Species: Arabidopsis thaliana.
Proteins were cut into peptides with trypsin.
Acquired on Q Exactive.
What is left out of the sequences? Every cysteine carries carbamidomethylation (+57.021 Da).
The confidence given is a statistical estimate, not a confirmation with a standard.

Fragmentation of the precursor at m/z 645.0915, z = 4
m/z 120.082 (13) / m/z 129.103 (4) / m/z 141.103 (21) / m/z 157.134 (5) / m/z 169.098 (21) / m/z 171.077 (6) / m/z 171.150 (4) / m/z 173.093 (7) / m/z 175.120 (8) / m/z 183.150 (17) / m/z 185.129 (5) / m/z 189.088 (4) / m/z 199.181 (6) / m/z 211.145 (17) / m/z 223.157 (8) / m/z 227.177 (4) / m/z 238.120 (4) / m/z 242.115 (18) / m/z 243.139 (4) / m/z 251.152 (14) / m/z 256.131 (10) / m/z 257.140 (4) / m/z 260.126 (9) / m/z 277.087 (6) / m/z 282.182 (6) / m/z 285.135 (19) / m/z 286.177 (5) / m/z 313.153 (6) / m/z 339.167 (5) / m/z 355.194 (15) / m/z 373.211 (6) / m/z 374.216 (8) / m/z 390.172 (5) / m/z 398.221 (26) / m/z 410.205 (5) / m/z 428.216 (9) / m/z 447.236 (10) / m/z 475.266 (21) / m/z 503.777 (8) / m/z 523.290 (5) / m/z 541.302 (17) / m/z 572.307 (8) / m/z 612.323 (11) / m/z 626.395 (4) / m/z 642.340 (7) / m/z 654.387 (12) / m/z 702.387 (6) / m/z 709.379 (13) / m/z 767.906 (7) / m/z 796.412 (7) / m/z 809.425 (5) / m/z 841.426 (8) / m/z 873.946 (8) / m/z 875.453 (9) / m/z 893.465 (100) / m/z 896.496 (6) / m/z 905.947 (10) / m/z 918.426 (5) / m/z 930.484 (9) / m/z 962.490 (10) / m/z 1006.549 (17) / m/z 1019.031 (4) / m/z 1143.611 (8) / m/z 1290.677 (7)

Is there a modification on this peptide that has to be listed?
Yes. Reportable: oxidation on M10.

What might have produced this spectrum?
LPASTALLEM(+15.99)MIFHLPSPHTAQR
Chance of being right: 0.90
Next best: LPASTALLEMM(+15.99)IFHLPSPHTAQR, 0.05
The site of the modification is ambiguous.

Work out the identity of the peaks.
[(893.465, "y8"), (398.221, "int. IFH"), (475.266, "y4"), (169.098, "int. PA"), (141.103, "int. PA-CO"), (285.135, "int. FH"), (242.115, "int. AST-H2O"), (1006.549, "y9"), (541.302, "b6"), (183.150, "a2"), (211.145, "b2"), (355.194, "y6(2+)"), (251.152, "int. HL"), (709.379, "y6"), (120.082, "F immonium"), (654.387, "b7"), (612.323, "y5"), (447.236, "y8(2+)"), (256.131, "int. PAS"), (905.947, "y15(2+)"), (962.490, "y16(2+)"), (428.216, "int. PASTA"), (875.453, "y8-H2O"), (930.484, "y16-CH4SO(2+)"), (260.126, "int. AST"), (223.157, "int. HL-CO"), (175.120, "y1"), (1143.611, "y10"), (572.307, "y10(2+)"), (873.946, "y15-CH4SO(2+)"), (503.777, "y9(2+)"), (374.216, "y3"), (841.426, "y14(2+)"), (796.412, "y7"), (1290.677, "y11"), (767.906, "y13(2+)"), (173.093, "int. TA"), (199.181, "int. LL-CO"), (277.087, "int. EM(+15.99)"), (171.077, "int. ST-H2O"), (282.182, "b3"), (702.387, "y12(2+)"), (373.211, "int. STAL"), (523.290, "b6-H2O"), (185.129, "int. AL"), (809.425, "y14-CH4SO(2+)"), (390.172, "int. LEM(+15.99)"), (157.134, "int. AL-CO"), (286.177, "int. TAL"), (238.120, "int. PAS-H2O"), (227.177, "int. LL"), (1019.031, "y17(2+)"), (257.140, "int. FH-CO"), (189.088, "int. ST"), (626.395, "a7")]

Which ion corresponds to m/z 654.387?
m/z 654.387 corresponds to b7, i.e. the first 7 residues (LPASTAL), charge 1+.